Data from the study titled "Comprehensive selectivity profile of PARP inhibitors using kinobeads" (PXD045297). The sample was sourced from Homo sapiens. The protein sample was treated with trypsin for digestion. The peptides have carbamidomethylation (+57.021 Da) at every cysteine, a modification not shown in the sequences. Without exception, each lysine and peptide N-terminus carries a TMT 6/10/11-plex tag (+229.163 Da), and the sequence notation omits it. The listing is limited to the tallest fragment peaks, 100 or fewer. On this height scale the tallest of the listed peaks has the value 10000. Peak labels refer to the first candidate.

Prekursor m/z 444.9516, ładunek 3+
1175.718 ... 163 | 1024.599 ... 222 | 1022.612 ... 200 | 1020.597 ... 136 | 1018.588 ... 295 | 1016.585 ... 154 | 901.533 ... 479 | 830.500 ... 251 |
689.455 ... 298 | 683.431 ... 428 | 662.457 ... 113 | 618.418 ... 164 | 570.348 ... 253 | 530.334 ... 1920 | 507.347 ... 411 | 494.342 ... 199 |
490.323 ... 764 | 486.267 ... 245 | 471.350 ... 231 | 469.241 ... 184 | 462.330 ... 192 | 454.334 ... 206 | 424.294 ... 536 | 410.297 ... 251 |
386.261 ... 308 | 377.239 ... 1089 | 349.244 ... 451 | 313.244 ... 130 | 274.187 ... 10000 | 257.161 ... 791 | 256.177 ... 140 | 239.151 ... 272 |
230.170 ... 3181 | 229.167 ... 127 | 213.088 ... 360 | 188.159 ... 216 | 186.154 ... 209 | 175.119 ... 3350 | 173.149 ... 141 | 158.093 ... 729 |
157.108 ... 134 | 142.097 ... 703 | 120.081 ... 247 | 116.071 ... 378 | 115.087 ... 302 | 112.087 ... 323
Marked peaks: 175.12 = y(1)+, 274.19 = y(2)+, 486.27 = y(4)+, 377.24 = b(1)+, 490.32 = b(2)+, 424.29 = b(3)++, 530.33 = b(5)++, 157.11 = y(1)-H2O+, 158.09 = y(1)-NH3+, 256.18 = y(2)-H2O+, 257.16 = y(2)-NH3+, 469.24 = y(4)-NH3+, 349.24 = a(1)+, 462.33 = a(2)+, 213.09 = internal PD, 471.35 = internal LK, 570.35 = internal KPD, 683.43 = internal LKPD, 112.09 = Imm-R-NH3, 120.08 = Imm-F, 230.17 = whole tag
Candidates, best first:
#1 FLKPDVR: 98%
PTMs: only the fixed ones
Precursor error: -0.1 ppm
Explained intensity: 80%
Cleavages seen: 5 of 6
From protein: Focal adhesion kinase 1 (PTK2, Q05397)
Protein positions: 832-838
Species: Homo sapiens
Neutral mass: 1331.833 Da
Stretches of unproven order: P4-D5